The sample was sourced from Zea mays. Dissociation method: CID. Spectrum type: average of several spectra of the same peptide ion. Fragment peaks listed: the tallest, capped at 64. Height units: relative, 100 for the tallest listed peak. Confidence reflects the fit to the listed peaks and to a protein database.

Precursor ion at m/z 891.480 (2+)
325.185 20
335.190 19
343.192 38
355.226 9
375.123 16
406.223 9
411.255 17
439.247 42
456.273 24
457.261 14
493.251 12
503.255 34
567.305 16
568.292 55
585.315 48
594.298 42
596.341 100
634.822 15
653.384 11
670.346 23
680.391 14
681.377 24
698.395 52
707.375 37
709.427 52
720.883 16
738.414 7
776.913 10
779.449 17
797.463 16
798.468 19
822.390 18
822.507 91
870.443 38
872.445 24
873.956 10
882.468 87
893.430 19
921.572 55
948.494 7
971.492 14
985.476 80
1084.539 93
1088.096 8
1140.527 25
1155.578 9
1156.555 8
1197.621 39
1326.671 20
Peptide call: QTLLELVDYITSATSK (very strong)
Calculated mass: 1780.9458 Da; Backbone bonds with an ion: 12 of 15; Residues the ladder does not order: Q1-T2, T14-K16
Fragment annotation: {"325.185": "b3-H2O", "335.190": "y3", "343.192": "b3", "406.223": "y4", "439.247": "b4-NH3", "456.273": "b4", "457.261": "internal TLLE", "493.251": "y5", "567.305": "b5-H2O", "568.292": "b5-NH3", "585.315": "b5", "594.298": "y6", "680.391": "b6-H2O", "681.377": "b6-NH3", "698.395": "b6", "707.375": "y7", "776.913": "y14++", "779.449": "b7-H2O", "797.463": "b7", "870.443": "y8", "882.468": "prec-H2O++", "985.476": "y9", "1084.539": "y10", "1197.621": "y11", "1326.671": "y12"}